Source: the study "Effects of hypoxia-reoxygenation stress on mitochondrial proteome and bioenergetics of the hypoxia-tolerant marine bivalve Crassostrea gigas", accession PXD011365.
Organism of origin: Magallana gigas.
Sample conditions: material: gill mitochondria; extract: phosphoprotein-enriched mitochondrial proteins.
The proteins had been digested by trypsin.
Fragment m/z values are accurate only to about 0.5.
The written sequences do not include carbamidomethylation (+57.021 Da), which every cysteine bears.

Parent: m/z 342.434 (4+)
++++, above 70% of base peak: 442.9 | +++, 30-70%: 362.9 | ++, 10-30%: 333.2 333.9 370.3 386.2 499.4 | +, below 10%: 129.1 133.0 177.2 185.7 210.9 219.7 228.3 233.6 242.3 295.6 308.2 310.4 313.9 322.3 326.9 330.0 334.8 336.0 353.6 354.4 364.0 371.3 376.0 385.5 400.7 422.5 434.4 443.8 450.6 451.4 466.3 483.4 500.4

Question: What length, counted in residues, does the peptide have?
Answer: Residues: 10.

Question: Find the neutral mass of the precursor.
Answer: Mass (neutral) 1365.707 Da, computed as (m/z − 1.00728) × 4.

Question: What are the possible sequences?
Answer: {"KLQLCEEYKR": 0.99}

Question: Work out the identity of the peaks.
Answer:
m/z 242.3: b2 or b4++
m/z 333.2: y7+++
m/z 353.6: y5-H2O++
m/z 362.9: y5++
m/z 370.3: b3
m/z 371.3: b3 13C
m/z 442.9: y6++
m/z 483.4: b4
m/z 499.4: y7++